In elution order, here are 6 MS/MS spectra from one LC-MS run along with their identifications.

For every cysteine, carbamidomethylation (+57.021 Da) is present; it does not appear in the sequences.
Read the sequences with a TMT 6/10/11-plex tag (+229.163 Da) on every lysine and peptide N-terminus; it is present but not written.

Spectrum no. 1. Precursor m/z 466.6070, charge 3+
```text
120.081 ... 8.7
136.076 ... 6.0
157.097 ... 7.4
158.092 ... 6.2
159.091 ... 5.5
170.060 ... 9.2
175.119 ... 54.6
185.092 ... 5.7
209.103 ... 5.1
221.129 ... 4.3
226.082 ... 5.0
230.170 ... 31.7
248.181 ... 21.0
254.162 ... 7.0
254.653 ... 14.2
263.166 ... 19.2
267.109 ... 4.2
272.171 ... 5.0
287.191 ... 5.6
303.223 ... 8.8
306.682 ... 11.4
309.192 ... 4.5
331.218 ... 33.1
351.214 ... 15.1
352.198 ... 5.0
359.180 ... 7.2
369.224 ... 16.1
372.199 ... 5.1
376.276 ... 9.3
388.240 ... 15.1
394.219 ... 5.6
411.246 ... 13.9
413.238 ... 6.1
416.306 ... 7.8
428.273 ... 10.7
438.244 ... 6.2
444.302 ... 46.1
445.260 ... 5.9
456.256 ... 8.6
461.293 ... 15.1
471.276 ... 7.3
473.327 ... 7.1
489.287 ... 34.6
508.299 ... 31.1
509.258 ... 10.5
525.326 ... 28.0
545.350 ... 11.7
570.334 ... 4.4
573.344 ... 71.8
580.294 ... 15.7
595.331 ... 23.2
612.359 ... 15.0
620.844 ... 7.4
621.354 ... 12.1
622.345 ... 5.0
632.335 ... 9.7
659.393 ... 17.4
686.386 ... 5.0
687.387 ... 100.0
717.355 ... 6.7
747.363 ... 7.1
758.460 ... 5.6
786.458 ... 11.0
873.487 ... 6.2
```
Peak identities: y1 at 175.12, y3 at 428.27, y4 at 525.33, y4²⁺ at 263.17, y5 at 612.36, y5²⁺ at 306.68, y7²⁺ at 413.24, b1 at 331.22, b2 at 444.30, b3 at 573.34, b4 at 687.39, b5 at 786.46, b6 at 873.49, y1-NH3 at 158.09, y3-NH3 at 411.25, y4-NH3 at 508.30, y4-NH3²⁺ at 254.65, y5-NH3 at 595.33, a1 at 303.22, a2 at 416.31, a3 at 545.35, a4 at 659.39, a5 at 758.46, SP-CO internal at 157.10, SP internal at 185.09, PR internal at 254.16, PPR internal at 351.21, SPPR internal at 438.24, whole tag at 230.17
Hits:
1) TLENVSPPRR (99%)
PTMs: only the fixed ones
Calculated mass: 1396.7990 Da
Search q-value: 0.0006
Neutral mass: 1396.799 Da

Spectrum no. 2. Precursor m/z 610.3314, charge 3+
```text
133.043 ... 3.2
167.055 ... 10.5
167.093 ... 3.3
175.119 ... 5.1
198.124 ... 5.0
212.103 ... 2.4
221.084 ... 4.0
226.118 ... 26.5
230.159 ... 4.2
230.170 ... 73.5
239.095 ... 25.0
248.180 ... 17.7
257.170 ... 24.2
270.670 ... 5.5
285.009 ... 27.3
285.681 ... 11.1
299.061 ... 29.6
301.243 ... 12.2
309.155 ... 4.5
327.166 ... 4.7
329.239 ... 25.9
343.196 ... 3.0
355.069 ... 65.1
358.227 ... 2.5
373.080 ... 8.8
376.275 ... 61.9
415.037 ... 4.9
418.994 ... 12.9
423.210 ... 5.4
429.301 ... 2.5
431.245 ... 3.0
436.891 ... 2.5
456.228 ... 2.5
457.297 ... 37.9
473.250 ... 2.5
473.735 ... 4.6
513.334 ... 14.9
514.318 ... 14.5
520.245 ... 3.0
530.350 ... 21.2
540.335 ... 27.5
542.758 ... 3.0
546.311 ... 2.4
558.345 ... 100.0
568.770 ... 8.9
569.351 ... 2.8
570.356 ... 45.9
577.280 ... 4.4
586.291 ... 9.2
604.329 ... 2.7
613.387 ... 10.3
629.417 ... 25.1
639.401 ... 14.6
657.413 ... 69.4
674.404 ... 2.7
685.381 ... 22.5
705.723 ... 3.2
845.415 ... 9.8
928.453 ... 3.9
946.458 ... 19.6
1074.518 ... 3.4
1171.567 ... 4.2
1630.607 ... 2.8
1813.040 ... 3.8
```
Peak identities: y1 at 376.28, y2 at 513.33, y2²⁺ at 257.17, y3 at 570.36, y3²⁺ at 285.68, y4 at 685.38, y4²⁺ at 343.20, y5 at 845.42, y5²⁺ at 423.21, y6 at 946.46, y6²⁺ at 473.74, y7 at 1074.52, y8 at 1171.57, y8²⁺ at 586.29, b1 at 329.24, b2 at 457.30, b3 at 558.35, b4 at 657.41, y6-H2O at 928.45, y8-H2O²⁺ at 577.28, b3-H2O at 540.34, b4-H2O at 639.40, a1 at 301.24, a2 at 429.30, a3 at 530.35, a4 at 629.42, p-NH3³⁺ at 604.33, PQ-CO internal at 198.12, PQ internal at 226.12, PQT-H2O internal at 309.16, PQT internal at 327.17, Imm-C(cam) at 133.04, whole tag at 230.17
Hits:
1) VQTVPQTCDGHK isolated at M+1 (99%)
PTMs: only the fixed ones
Calculated mass: 1826.9715 Da
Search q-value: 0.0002
Neutral mass: 1827.972 Da (M+1 peak)

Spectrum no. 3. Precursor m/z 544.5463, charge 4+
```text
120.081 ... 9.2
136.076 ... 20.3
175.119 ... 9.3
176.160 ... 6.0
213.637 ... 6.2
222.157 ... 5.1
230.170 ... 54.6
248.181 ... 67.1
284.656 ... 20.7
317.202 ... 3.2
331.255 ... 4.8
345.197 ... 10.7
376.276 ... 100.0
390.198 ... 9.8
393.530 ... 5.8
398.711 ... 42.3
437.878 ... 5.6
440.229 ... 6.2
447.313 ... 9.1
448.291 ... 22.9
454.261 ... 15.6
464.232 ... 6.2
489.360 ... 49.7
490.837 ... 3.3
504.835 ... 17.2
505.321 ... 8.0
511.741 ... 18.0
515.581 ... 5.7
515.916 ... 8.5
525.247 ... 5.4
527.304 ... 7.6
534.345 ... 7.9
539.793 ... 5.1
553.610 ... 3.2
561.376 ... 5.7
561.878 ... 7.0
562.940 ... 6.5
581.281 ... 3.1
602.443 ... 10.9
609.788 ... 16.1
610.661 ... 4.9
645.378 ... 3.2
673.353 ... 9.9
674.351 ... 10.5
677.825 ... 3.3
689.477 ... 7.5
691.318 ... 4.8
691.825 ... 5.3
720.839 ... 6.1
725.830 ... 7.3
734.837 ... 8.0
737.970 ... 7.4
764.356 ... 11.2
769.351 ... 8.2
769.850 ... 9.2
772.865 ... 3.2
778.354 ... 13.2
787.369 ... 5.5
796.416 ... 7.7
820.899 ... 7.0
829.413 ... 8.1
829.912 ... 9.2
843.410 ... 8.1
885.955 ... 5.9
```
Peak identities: y1 at 376.28, y2 at 489.36, y3 at 602.44, y4 at 689.48, y13³⁺ at 610.66, b1 at 345.20, b6²⁺ at 511.74, b7³⁺ at 393.53, b12²⁺ at 843.41, b7-NH3²⁺ at 581.28, b8-NH3²⁺ at 609.79, b9-NH3²⁺ at 691.32, b10-NH3²⁺ at 734.84, b11-NH3²⁺ at 778.35, a1 at 317.20, p-H2O⁴⁺ at 539.79, Imm-Y at 136.08, whole tag at 230.17, b9-NH3²⁺ iso1 at 691.83
Hits:
1) DRENYDRGYSSLLK isolated at M+1 (99%)
PTMs: only the fixed ones
Calculated mass: 2173.1533 Da
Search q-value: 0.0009
Neutral mass: 2174.156 Da (M+1 peak)

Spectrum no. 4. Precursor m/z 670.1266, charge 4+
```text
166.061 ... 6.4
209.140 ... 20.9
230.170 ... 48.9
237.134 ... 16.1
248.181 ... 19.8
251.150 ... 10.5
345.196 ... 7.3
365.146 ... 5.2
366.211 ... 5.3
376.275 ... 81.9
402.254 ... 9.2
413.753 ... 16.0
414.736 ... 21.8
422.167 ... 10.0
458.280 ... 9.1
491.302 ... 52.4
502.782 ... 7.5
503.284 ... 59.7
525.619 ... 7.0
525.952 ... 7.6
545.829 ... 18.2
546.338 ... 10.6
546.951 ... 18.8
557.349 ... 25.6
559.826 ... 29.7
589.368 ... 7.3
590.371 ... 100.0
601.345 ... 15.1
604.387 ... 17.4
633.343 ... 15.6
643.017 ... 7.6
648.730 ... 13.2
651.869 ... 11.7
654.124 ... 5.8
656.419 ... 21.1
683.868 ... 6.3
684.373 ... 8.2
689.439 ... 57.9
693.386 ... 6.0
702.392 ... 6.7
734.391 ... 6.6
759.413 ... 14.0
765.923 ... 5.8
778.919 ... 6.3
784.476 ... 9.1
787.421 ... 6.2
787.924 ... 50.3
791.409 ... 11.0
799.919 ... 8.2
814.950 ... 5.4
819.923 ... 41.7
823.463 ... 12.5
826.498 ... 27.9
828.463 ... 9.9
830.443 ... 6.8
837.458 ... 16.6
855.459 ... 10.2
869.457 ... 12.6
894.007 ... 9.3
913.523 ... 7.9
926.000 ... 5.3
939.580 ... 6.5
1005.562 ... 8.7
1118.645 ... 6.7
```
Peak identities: y1 at 376.28, y2 at 491.30, y3 at 590.37, y4 at 689.44, y5 at 826.50, y5²⁺ at 413.75, y6 at 939.58, b3²⁺ at 402.25, b5 at 1005.56, b5²⁺ at 503.28, b6 at 1118.65, b6²⁺ at 559.83, b7²⁺ at 633.34, b8²⁺ at 683.87, b9²⁺ at 734.39, b10²⁺ at 791.41, b11²⁺ at 819.92, b12²⁺ at 869.46, b13²⁺ at 926.00, HV-CO internal at 209.14, HV internal at 237.13, IH internal at 251.15, whole tag at 230.17, b8²⁺ iso1 at 684.37
Hits:
1) SKESDIM(ox)TTNGVIHVVDK isolated at M+1 (99%)
PTMs: oxidation on M7
Calculated mass: 2675.4773 Da
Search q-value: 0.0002
Neutral mass: 2676.477 Da (M+1 peak)

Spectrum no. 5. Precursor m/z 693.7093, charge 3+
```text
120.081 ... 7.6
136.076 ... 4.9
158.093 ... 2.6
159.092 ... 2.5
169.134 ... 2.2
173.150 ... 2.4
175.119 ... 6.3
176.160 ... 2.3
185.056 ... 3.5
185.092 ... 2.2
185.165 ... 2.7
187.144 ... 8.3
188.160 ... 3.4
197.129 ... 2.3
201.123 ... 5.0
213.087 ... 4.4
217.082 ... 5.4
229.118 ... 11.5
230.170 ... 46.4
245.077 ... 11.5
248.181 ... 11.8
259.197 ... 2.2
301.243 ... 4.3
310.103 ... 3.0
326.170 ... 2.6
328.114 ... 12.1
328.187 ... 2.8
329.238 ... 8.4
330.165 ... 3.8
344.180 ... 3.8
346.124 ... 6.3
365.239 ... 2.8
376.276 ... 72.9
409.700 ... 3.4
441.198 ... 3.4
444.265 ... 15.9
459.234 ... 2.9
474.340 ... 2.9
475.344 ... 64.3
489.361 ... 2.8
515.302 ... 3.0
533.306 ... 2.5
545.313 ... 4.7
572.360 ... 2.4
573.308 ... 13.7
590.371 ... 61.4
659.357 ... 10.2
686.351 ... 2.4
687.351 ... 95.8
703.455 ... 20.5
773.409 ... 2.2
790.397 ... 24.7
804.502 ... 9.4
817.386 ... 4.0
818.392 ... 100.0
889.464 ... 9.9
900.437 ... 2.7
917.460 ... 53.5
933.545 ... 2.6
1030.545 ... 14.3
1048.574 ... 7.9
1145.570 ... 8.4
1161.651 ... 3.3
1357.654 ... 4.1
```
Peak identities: y1 at 376.28, y2 at 475.34, y3 at 590.37, y4 at 703.46, y5 at 804.50, y6 at 933.55, y7 at 1048.57, y8 at 1161.65, b1 at 329.24, b2 at 444.27, b3 at 573.31, b4 at 687.35, b5 at 818.39, b6 at 917.46, b7 at 1030.55, b8 at 1145.57, y3-H2O at 572.36, b6-NH3 at 900.44, b10-H2O at 1357.65, a1 at 301.24, a3 at 545.31, a4 at 659.36, a5 at 790.40, a6 at 889.46, ID-CO internal at 201.12, DE-CO internal at 217.08, ID internal at 229.12, DE internal at 245.08, ETL-H2O internal at 326.17, DET-H2O internal at 328.11, VID internal at 328.19, TLD internal at 330.17, ETL internal at 344.18, DET internal at 346.12, whole tag at 230.17
Hits:
1) VDENMVIDETLDVK isolated at M+1 (99%)
PTMs: only the fixed ones
Calculated mass: 2077.1019 Da
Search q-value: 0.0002
Neutral mass: 2078.106 Da (M+1 peak)

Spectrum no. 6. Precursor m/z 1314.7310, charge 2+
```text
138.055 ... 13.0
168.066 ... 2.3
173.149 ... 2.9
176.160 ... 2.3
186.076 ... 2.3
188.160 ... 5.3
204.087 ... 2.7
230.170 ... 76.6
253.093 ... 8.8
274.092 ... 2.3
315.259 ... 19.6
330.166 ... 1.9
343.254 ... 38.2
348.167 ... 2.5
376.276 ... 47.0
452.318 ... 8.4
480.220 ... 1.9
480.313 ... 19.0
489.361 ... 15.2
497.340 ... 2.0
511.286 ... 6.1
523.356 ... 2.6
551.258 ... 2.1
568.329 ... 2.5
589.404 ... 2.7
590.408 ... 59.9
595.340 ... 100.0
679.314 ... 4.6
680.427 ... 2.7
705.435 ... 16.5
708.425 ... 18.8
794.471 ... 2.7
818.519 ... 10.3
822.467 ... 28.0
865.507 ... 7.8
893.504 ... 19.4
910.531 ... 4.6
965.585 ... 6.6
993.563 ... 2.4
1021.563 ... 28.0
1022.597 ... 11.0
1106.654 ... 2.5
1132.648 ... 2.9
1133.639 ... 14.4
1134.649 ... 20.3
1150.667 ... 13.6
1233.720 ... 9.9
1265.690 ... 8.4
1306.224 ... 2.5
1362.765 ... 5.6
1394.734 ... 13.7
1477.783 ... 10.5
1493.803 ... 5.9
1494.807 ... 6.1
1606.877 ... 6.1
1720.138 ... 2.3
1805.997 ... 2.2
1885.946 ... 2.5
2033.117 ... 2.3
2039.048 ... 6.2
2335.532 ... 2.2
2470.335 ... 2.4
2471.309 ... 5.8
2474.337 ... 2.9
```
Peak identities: y1 at 376.28, y2 at 489.36, y3 at 590.41, y4 at 705.44, y5 at 818.52, y6 at 965.59, y8 at 1150.67, y9 at 1265.69, y10 at 1394.73, y11 at 1493.80, y12 at 1606.88, y14 at 1806.00, y16 at 2033.12, b1 at 343.25, b2 at 480.31, b3 at 595.34, b4 at 708.43, b5 at 822.47, b6 at 893.50, b7 at 1021.56, b8 at 1134.65, b9 at 1233.72, b10 at 1362.77, b11 at 1477.78, y8-H2O at 1132.65, y8-NH3 at 1133.64, a1 at 315.26, a2 at 452.32, a4 at 680.43, a5 at 794.47, a6 at 865.51, a7 at 993.56, a8 at 1106.65, HD internal at 253.09, LDT internal at 330.17, HDIN internal at 480.22, whole tag at 230.17, y11 iso1 at 1494.81
Hits:
1) LHDINAQLVEDQGFLDTLK isolated at M+1 (99%)
PTMs: only the fixed ones
Calculated mass: 2626.4372 Da
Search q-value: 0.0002
Neutral mass: 2627.447 Da (M+1 peak)

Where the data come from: The sample was prepared from Homo sapiens. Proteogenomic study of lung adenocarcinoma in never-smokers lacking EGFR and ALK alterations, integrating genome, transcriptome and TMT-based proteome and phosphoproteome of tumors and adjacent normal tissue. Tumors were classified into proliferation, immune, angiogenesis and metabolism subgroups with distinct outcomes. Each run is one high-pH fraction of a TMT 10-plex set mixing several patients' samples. The digest was prepared with trypsin. MS instrument: Q Exactive | fragmentation: HCD.